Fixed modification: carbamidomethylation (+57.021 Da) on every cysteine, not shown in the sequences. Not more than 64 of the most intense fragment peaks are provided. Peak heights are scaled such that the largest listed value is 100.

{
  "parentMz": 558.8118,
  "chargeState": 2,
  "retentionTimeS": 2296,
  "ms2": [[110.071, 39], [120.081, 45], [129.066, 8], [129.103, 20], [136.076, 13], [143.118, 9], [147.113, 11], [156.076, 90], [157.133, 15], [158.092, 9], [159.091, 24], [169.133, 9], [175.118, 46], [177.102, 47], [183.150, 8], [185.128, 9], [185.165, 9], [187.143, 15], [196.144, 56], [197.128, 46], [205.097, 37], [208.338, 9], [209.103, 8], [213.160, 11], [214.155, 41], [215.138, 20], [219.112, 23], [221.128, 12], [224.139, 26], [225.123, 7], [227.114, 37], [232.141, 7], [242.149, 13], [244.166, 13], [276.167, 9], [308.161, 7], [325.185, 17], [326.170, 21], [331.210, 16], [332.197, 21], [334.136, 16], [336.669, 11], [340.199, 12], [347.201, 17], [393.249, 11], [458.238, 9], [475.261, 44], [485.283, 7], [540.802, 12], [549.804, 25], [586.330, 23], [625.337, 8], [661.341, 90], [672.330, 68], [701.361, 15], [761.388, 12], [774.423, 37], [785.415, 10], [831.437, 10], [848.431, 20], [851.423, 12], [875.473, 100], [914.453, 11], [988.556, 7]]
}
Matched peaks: y7 at 875.473, y5 at 661.341, y1 at 175.118, y4 at 475.261, a2 at 214.155, y6 at 774.423, b2-H2O at 224.139, precursor-H2O++ at 549.804, imm W at 159.091, b3-NH3 at 326.170, y3 at 347.201, b3-H2O at 325.185, b2 at 242.149, y2 at 276.167, y4-NH3 at 458.238, y1-NH3 at 158.092, b5-NH3 at 625.337, y8 at 988.556, b2-NH3 at 225.123
Interpretation: QLTLWQATR (0.99)
Precursor mass error: +0.3 ppm | Intensity explained: 38% | Backbone bonds with an ion: 8 of 8

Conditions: The protease used was trypsin. Spectra were recorded on Q Exactive using HCD fragmentation.